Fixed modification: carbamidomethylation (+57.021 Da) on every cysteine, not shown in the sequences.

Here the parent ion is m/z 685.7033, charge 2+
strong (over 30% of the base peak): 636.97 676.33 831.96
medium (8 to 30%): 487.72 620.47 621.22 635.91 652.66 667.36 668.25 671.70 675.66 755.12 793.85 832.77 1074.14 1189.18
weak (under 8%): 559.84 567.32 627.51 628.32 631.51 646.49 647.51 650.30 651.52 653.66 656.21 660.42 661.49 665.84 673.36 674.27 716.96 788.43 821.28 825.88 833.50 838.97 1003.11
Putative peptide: VM(+15.99)DS(+79.97)DEDDADY
Assignment confidence: 90%
Also possible: n/a
PTMs: oxidation on M2 and phosphorylation on S4
Elemental formula: C50H72N11O30PS
Calculated mass: 1369.3905 Da
Backbone bonds with an ion: 3 of 10
Protein's organism: Mus musculus
Order not shown by the fragments: V1-D8
Labelled peaks: 676.33 prec-H2O++, 636.97 prec-H3PO4++, 1189.18 b10, 1074.14 b9, 755.12 b6-H2O, 1003.11 b8

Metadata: The origin of the sample is Mus musculus. Recorded for this sample: material: hippocampus; time: 9 months of age; extract: TiO2-enriched phosphopeptides. The proteins underwent trypsin digestion. Acquisition details: instrument LTQ Orbitrap Elite, fragmentation CID. The fragment scans are low resolution (about ±0.5 m/z).